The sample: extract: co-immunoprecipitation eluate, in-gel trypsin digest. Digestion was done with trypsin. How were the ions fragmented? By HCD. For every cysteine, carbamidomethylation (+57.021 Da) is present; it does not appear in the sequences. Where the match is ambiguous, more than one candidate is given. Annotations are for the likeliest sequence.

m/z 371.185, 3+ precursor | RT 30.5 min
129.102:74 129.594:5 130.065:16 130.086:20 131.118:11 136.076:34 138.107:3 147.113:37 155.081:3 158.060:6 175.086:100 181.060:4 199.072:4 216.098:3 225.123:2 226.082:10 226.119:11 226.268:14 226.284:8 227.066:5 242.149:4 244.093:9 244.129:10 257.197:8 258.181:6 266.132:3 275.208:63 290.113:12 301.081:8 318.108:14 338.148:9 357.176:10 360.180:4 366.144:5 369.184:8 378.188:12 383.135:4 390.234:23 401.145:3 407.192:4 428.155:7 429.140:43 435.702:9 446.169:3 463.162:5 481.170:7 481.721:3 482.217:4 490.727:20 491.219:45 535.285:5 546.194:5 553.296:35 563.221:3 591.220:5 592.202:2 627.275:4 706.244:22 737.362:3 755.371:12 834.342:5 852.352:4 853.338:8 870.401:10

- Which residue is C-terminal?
  Lysine (K)

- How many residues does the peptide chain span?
  The peptide has 8 residues.

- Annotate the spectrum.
  y1-H2O: 129.102
y2: 275.208
y7-NH3²⁺: 491.219
y1: 147.113
y4: 553.296
imm(Y): 136.076
y3: 390.234
y7-H2O²⁺: 490.727
y1-NH3: 130.086
DW(+15.99) internal: 318.108
DW(+15.99)-CO internal: 290.113
y5: 755.371
y5²⁺: 378.188
DK internal: 244.129
y6: 870.401
b3: 357.176
y6²⁺: 435.702
W(+15.99)Y-CO internal: 338.148
QD internal: 244.093
y2-H2O: 257.197
y5-H2O²⁺: 369.184
DW(+15.99)Y internal: 481.170
y2-NH3: 258.181
W(+15.99)Y internal: 366.144
y4-H2O: 535.285
y2-NH3²⁺: 129.594
b2: 242.149
YDK internal: 407.192
y5-H2O: 737.362
QD-CO internal: 216.098
QDW(+15.99) internal: 446.169
y2²⁺: 138.107
b2-NH3: 225.123

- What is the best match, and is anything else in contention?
  IQDW(+15.99)YDKK (probable)

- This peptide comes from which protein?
  Keratin, type I cytoskeletal 9 (KRT9, P35527, Homo sapiens), residues 185 to 192.